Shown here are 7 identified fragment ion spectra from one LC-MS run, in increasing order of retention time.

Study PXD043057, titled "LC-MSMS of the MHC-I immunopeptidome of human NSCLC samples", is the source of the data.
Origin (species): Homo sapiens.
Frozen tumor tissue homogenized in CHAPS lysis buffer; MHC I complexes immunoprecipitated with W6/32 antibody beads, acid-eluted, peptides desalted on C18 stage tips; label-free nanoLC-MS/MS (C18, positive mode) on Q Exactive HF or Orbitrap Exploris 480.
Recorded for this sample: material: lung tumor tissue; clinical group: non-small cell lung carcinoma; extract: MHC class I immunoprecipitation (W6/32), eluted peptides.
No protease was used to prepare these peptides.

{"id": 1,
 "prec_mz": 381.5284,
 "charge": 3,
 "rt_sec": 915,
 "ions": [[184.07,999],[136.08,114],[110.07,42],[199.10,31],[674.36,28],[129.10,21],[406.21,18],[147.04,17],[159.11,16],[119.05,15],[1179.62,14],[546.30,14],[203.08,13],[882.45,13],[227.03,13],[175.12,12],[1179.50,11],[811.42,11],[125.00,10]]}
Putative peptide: YPAHQNRVSA (0.90)
PTMs: none
Intensity explained: 17%
Explained peaks: 546.30 (y5), 674.36 (y6 +Q), 811.42 (y7 +H), 406.21 (y7(2+)), 882.45 (y8 +A), 110.07 (imm H), 136.08 (imm Y)

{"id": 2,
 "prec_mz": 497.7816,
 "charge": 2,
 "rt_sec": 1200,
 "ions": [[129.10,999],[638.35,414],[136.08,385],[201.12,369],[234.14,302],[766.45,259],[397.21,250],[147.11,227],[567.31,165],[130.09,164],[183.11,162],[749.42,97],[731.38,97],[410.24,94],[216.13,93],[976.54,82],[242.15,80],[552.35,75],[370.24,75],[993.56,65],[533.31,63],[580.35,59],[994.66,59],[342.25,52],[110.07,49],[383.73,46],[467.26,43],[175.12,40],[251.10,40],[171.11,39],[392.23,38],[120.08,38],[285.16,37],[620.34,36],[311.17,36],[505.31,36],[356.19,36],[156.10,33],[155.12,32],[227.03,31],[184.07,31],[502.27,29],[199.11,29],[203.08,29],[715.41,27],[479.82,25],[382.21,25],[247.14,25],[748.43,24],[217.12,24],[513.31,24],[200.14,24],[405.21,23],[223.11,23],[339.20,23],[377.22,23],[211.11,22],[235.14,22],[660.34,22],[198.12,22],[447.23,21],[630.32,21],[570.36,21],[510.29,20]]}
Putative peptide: EVKAGIYSK (0.99)
PTMs: none
Intensity explained: 75%
Explained peaks: 147.11 (y1 +K), 234.14 (y2 +S), 397.21 (y3 +Y), 510.29 (y4 +I), 567.31 (y5 +G), 638.35 (y6 +A), 766.45 (y7 +K), 383.73 (y7(2+)), 129.10 (y1-18), 130.09 (y1-17), 216.13 (y2-18), 217.12 (y2-17), 620.34 (y6-18), 748.43 (y7-18), 749.42 (y7-17), 211.11 (b2-18), 339.20 (b3-18), 410.24 (b4-18), 467.26 (b5-18), 580.35 (b6-18), 201.12 (a2), 171.11 (GI internal), 200.14 (KA internal), 223.11 (YS-28 internal), 242.15 (AGI internal), 251.10 (YS internal), 370.24 (KAGI internal), 405.21 (AGIY internal), 136.08 (imm Y)

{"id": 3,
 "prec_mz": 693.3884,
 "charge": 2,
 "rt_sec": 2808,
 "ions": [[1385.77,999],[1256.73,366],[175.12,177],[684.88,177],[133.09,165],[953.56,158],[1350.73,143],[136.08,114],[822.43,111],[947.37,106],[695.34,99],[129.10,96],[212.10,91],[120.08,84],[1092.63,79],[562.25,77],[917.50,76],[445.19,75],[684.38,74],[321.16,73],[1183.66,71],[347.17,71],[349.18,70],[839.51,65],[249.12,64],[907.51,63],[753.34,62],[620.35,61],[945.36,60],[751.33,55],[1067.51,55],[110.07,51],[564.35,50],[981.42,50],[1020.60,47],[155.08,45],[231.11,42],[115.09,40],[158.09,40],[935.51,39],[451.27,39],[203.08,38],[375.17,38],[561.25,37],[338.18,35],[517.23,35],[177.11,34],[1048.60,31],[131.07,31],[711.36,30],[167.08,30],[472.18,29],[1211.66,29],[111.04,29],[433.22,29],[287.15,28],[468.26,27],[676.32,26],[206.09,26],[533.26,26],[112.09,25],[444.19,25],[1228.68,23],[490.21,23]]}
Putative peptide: EFRNFKIIYR (0.99)
PTMs: none
Intensity explained: 63%
Explained peaks: 175.12 (y1 +R), 338.18 (y2 +Y), 451.27 (y3 +I), 564.35 (y4 +I), 839.51 (y6 +FK), 953.56 (y7 +N), 1256.73 (y9 +FR), 433.22 (b3 +EFR), 822.43 (b6 +NFK), 935.51 (b7 +I), 468.26 (b7(2+)), 1048.60 (b8 +I), 1211.66 (b9 +Y), 158.09 (y1-17), 321.16 (y2-17), 1092.63 (y8-17), 620.35 (y9-17(2+)), 676.32 (b5-18), 917.50 (b7-18), 249.12 (a2), 907.51 (a7), 1020.60 (a8), 1183.66 (a9), 684.38 (precursor-18(2+)), 684.88 (precursor-17(2+)), 1385.77 (precursor), 112.09 (imm R-17), 120.08 (imm F), 136.08 (imm Y)

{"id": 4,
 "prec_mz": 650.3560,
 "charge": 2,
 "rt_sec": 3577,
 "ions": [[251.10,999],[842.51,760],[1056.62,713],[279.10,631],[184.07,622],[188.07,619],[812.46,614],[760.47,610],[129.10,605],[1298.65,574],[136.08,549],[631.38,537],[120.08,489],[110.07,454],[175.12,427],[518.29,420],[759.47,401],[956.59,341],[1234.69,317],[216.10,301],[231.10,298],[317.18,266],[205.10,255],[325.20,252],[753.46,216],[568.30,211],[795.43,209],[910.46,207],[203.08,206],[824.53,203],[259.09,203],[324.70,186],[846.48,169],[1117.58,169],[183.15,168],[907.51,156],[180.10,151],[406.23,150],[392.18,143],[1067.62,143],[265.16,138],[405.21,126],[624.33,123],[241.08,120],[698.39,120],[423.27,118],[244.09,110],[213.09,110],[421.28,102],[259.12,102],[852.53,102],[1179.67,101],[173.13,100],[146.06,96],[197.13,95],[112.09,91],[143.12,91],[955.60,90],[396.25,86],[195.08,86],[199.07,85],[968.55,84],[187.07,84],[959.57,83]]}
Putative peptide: NEPIIRTATVW (0.90)
PTMs: none
Intensity explained: 11%
Explained peaks: 205.10 (y1 +W), 405.21 (y3 +TV), 846.48 (y7), 959.57 (y8 +I), 1056.62 (y9 +P), 244.09 (b2 +NE), 216.10 (a2), 112.09 (imm R-17)
Looks chimeric with: DYLM[Oxidation]KILTER (2+, m/z 649.34): 175.12 (y1), 279.10 (b2), 392.18 (b3), 518.29 (y4), 631.38 (y5), 759.47 (y6)

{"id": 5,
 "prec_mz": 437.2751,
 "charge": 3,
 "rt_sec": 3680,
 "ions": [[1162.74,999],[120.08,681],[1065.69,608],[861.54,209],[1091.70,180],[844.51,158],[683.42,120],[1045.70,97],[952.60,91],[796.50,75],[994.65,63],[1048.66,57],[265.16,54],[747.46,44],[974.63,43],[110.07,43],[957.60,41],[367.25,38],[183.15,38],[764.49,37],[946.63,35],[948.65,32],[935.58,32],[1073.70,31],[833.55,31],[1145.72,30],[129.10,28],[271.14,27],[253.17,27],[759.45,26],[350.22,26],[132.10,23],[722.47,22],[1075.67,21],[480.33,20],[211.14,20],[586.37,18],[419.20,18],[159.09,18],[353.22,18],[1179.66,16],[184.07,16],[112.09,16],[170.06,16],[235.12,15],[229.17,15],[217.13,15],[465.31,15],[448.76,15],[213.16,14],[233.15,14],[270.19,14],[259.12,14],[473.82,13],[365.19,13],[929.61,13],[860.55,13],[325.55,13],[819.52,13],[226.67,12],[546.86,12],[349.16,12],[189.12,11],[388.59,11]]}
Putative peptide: FPLRLPQRIVA (0.99)
PTMs: none
Intensity explained: 64%
Explained peaks: 189.12 (y2 +VA), 586.37 (y5 +QRI), 683.42 (y6 +P), 796.50 (y7 +L), 952.60 (y8 +R), 1065.69 (y9 +L), 1162.74 (y10 +P), 935.58 (y8-17), 1048.66 (y9-17), 1145.72 (y10-17), 217.13 (a2), 183.15 (PL-28 internal), 211.14 (PL internal), 213.16 (IV internal), 270.19 (LR internal), 367.25 (PLR internal), 480.33 (PLRL internal), 112.09 (imm R-17), 120.08 (imm F)

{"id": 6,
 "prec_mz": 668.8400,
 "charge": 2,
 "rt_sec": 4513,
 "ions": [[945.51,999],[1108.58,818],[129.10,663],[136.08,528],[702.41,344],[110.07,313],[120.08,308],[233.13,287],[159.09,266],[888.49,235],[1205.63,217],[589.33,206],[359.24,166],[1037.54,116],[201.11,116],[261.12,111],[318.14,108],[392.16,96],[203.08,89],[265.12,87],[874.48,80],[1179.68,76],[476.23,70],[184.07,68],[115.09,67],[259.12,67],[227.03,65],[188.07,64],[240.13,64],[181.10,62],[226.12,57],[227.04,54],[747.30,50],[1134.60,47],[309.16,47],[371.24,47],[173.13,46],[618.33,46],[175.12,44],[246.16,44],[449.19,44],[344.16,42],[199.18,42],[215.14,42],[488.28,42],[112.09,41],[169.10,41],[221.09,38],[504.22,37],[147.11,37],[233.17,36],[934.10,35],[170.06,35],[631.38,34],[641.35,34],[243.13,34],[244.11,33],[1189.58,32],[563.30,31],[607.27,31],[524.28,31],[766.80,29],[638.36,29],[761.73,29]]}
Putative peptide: MPYGWLTEIRA (0.99)
PTMs: none
Intensity explained: 60%
Explained peaks: 246.16 (y2 +RA), 359.24 (y3 +I), 488.28 (y4 +E), 589.33 (y5 +T), 702.41 (y6 +L), 888.49 (y7 +W), 945.51 (y8 +G), 1108.58 (y9 +Y), 1205.63 (y10 +P), 392.16 (b3 +MPY), 449.19 (b4 +G), 201.11 (a2), 215.14 (LT internal), 221.09 (YG internal), 233.13 (PY-28 internal), 243.13 (EI internal), 244.11 (GW internal), 261.12 (PY internal), 318.14 (PYG internal), 504.22 (PYGW internal), 112.09 (imm R-17), 136.08 (imm Y), 159.09 (imm W)

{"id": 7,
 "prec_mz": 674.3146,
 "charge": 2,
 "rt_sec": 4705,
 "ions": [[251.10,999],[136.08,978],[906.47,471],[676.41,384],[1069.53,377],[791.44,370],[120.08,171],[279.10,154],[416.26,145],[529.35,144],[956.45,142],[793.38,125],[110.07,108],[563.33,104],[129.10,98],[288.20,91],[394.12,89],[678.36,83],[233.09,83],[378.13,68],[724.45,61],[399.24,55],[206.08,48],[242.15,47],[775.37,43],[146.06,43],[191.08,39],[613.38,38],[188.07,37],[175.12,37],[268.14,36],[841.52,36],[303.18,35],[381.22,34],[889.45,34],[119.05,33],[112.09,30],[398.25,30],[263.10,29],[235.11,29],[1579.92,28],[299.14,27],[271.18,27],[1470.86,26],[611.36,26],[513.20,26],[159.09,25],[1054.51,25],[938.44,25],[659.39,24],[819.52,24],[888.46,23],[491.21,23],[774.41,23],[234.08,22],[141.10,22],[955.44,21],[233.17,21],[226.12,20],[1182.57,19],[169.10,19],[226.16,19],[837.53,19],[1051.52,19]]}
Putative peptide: DYYDDFLQRL (0.99)
PTMs: none
Intensity explained: 74%
Explained peaks: 288.20 (y2 +RL), 416.26 (y3 +Q), 529.35 (y4 +L), 676.41 (y5 +F), 791.44 (y6 +D), 906.47 (y7 +D), 1069.53 (y8 +Y), 279.10 (b2 +DY), 271.18 (y2-17), 398.25 (y3-18), 399.24 (y3-17), 659.39 (y5-17), 774.41 (y6-17), 888.46 (y7-18), 889.45 (y7-17), 1051.52 (y8-18), 251.10 (a2), 235.11 (DF-28 internal), 242.15 (LQ internal), 263.10 (DF internal), 378.13 (DDF internal), 394.12 (YDD internal), 491.21 (DDFL internal), 112.09 (imm R-17), 120.08 (imm F), 136.08 (imm Y)